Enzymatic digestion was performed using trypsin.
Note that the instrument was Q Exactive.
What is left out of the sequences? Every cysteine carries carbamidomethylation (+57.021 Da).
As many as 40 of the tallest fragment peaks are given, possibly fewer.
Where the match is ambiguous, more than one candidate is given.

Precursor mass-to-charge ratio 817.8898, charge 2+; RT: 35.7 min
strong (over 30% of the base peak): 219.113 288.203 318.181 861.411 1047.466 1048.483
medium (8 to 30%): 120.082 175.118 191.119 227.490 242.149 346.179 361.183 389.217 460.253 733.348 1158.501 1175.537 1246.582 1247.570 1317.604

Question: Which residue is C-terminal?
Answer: Residue: arginine (R).

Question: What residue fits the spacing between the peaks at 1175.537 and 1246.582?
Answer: The step is 71.045; alanine (A) has residue mass 71.037 and matches it.

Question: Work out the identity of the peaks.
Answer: y1 = 175.12, y2 = 288.20, y6 = 733.35, y8 = 861.41, y10 = 1047.47, y11 = 1175.54, y12 = 1246.58, y13 = 1317.60, b2 = 219.11, b3 = 318.18, b4 = 389.22, b5 = 460.25, y11-NH3 = 1158.50, a2 = 191.12, int. VAA = 242.15, Imm-F = 120.08

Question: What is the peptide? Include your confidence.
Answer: AFVAAQGEGASQDDIR, 0.99

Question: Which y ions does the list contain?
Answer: y1, y2, y6, y8, y10, y11, y12 and y13.

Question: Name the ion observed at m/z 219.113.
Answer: m/z 219.113 is labelled b2, which refers to the first 2 residues (AF), charge 1+.

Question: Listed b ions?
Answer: b2, b3, b4 and b5.

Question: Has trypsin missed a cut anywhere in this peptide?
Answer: Count: 0.